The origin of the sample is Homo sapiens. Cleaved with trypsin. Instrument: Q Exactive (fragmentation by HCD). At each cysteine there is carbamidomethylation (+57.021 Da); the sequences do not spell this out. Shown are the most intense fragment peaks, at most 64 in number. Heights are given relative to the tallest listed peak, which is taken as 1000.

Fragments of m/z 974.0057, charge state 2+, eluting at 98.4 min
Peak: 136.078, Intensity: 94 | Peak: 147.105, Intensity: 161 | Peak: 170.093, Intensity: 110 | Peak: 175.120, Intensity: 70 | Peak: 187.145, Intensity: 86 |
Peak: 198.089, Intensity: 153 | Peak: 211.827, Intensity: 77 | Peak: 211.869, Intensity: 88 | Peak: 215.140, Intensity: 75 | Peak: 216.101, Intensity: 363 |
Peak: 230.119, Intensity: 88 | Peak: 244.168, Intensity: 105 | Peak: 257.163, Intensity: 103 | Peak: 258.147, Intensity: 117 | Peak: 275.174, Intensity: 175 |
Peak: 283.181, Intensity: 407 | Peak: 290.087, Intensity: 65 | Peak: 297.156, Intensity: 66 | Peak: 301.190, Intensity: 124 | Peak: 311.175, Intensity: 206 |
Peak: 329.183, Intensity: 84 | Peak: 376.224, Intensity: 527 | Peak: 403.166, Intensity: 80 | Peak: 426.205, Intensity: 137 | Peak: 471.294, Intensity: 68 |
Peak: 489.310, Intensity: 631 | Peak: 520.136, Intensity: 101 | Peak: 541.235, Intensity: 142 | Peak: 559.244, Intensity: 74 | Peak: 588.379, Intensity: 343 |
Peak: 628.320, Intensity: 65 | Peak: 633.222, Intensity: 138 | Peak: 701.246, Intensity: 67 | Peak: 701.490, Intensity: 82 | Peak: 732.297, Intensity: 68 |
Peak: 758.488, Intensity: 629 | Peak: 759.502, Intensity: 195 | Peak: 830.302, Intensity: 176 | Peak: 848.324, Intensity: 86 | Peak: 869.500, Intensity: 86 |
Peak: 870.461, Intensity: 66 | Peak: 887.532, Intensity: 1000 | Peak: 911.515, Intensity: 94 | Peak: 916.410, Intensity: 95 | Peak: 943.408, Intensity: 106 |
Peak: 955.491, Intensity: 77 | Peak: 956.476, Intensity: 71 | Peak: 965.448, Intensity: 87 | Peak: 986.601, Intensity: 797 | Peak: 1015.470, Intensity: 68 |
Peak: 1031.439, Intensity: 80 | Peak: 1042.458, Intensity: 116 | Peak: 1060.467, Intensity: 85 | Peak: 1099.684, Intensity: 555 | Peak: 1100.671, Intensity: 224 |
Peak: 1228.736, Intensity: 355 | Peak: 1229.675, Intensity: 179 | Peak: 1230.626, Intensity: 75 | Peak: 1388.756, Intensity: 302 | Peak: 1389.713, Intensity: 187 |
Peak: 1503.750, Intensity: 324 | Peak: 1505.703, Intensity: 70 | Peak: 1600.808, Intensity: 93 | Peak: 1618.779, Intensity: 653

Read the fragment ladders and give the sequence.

The neutral mass is 1945.997 Da for the 2+ precursor at m/z 974.0057.

Reading from the C-terminal end, the y series starts at water plus a proton (19.018):
y2 275.174: +256.156 = a gap that fits K + Q (order open)
y3 376.224: +101.050 = T
y4 489.310: +113.086 = L/I
y5 588.379: +99.069 = V
y7 758.488: +170.109 = a gap that fits A + V, or G + L/I (order open)
y8 887.532: +129.044 = E
y9 986.601: +99.069 = V
y10 1099.684: +113.083 = L/I
y11 1228.736: +129.052 = E
y12 1388.756: +160.020 = C(+57.02)
MH+ - last y ion: 558.25 = a stretch of undetermined residues

b ladder, starting at 1.007 for a proton, read from the N-terminus:
b(n) 216.101: +215.094 = a gap that fits N + T, or Q + S (order open)
b(n) 329.183: +113.082 = L/I
b(n) 559.244: +230.061 = possibly D + D
b(n) 848.324: +289.080 = a gap that fits C(+57.02) + E (order open)
b(n) 1060.467: +212.143 = a gap that fits L/I + V (order open)

These singly charged ions give only part of the sequence: [215.094 Da]L[230.061 Da]CELVE[170.109 Da]VLT[256.156 Da]. Mass does not tell L from I, so L stands for either.

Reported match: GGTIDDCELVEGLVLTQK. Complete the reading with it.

- GGT: calculated 215.091, observed 215.094
- DD: calculated 230.054, observed 230.061
- GL: calculated 170.106, observed 170.109
- QK: calculated 256.154, observed 256.156
The peptide's calculated mass is 1945.967 Da.

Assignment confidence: secure, 99%
Peaks accounted for:
y8	887.532
y9	986.601
y4	489.310
y7	758.488
y10	1099.684
y3	376.224
b3	216.101
y11	1228.736
y5	588.379
y12	1388.756
b4-H2O	311.175
b8-H2O	830.302
y2	275.174
b3-H2O	198.089
b6-H2O	541.235
b5-H2O	426.205
a4	301.190
y2-NH3	258.147
b10-H2O	1042.458
y2-H2O	257.163
y14-H2O	1600.808
TI-CO internal	187.145
b8	848.324
b10	1060.467
b4	329.183
TI internal	215.140
b6	559.244
y4-H2O	471.294